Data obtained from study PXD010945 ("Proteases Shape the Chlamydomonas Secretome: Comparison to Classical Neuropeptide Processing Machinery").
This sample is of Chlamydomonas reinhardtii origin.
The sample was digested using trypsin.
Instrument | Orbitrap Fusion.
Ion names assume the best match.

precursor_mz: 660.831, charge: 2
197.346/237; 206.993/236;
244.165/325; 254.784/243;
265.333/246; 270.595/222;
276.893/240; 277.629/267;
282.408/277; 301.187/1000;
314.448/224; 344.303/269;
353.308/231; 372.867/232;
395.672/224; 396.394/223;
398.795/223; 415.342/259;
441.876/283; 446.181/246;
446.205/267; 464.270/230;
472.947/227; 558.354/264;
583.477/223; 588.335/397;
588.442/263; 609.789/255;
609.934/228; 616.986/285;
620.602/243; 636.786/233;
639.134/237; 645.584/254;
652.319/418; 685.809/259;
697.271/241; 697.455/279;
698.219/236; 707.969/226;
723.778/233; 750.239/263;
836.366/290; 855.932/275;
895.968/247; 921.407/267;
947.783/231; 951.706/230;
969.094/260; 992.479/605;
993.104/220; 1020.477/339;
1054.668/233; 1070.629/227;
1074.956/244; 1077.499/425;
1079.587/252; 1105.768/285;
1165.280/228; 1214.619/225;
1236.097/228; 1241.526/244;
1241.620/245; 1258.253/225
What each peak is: y3 at 301.19 | a9 at 992.48 | b10 at 1077.50 | precursor-NH3^2 at 652.32 | y6 at 588.34 | b9 at 1020.48 | y2 at 244.17 | b8 at 921.41
Best match: REANFDSTVGPK
Estimated probability: 0.90
Also possible: -
Modified residues: none; Molecular formula: C56H89N17O20; Bond coverage: 4 of 11; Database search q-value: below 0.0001; Protein's organism: Chlamydomonas reinhardtii; Neutral mass: 1319.647 Da; Order taken from the database: R1-D6, S7-T8, P11-K12